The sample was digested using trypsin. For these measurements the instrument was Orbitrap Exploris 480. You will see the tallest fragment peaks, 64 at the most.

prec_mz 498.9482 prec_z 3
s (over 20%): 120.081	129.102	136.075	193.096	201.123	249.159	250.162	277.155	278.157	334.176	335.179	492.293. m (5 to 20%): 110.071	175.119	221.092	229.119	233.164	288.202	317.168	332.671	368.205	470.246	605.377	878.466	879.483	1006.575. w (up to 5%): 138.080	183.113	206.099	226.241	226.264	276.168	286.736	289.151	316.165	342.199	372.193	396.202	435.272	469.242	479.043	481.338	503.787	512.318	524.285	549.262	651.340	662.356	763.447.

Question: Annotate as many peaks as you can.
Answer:
120.081 Imm-F
175.119 y1
201.123 a2
229.119 b2
288.202 y2
342.199 b3
435.272 y3
492.293 y4
503.787 y9^2
605.377 y5
763.447 y7
878.466 y8
1006.575 y9

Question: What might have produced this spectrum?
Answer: DLLFKDSALGFLR
Probability: 0.99
Alternative assignments: none in contention

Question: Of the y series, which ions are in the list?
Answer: y1, y2, y3, y4, y5, y7, y8 and y9.

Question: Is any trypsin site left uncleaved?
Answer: The enzyme failed to cut after K5, giving a count of 1.

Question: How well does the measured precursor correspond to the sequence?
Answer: The calculated m/z comes out at 498.9487, for an error of -1.0 ppm.

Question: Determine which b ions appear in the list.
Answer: b2 and b3.